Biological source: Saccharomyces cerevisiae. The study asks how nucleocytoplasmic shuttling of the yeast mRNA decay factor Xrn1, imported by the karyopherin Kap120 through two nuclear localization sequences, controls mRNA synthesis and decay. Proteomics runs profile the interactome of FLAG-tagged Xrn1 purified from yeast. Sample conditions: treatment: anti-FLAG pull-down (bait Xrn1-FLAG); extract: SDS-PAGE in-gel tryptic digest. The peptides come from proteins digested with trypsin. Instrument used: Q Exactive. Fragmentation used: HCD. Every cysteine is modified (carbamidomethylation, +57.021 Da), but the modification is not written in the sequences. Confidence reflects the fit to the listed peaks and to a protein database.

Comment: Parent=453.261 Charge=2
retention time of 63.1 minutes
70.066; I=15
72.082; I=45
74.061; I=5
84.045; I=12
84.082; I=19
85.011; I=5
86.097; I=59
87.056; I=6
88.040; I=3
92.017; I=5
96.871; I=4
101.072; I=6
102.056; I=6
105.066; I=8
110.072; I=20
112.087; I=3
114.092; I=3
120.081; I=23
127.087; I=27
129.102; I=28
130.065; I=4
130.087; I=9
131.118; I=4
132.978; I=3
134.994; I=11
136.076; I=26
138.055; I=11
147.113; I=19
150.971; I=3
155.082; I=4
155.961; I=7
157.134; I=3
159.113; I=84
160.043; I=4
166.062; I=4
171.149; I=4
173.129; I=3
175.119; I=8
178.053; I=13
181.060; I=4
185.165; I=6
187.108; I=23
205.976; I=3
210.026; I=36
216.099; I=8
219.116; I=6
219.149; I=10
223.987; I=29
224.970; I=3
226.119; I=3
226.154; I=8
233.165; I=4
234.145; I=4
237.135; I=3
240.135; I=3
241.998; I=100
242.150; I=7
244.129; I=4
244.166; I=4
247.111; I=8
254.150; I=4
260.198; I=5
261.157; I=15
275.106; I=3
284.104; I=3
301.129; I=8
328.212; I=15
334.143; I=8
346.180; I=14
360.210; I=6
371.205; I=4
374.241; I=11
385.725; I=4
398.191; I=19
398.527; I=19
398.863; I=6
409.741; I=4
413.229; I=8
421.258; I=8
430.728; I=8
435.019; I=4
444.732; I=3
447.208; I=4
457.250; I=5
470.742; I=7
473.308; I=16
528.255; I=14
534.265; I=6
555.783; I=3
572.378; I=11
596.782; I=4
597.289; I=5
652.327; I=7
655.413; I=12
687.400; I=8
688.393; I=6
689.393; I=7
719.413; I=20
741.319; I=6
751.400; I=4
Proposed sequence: SVM(ox)VVINK (confidence 99%)
Modifications: oxidation on M3
Molecular formula: C39H72N10O12S
Theoretical neutral mass: 904.5052 Da
Protein: Nucleolar GTP-binding protein 1 (NOG1, Q02892)
Protein's organism: Saccharomyces cerevisiae
Neutral mass: 904.507 Da
Order taken from the database: none
Peak labels:
| m/z | ion |
|---|---|
| 159.113 | a2 |
| 86.097 | Imm-L/I |
| 72.082 | Imm-V |
| 129.102 | y1-H2O |
| 187.108 | b2 |
| 719.413 | y6 |
| 147.113 | y1 |
| 84.082 | Imm-K-NH3 |
| 473.308 | y4 |
| 261.157 | y2 |
| 328.212 | y6-CH4SO++ |
| 346.180 | internal VM(ox)V |
| 655.413 | y6-CH4SO |
| 572.378 | y5 |
| 374.241 | y3 |
| 130.087 | y1-NH3 |
| 334.143 | b3 |
| 360.210 | y6++ |
| 87.056 | Imm-N |
| 409.741 | y7++ |
| 244.129 | y2-NH3 |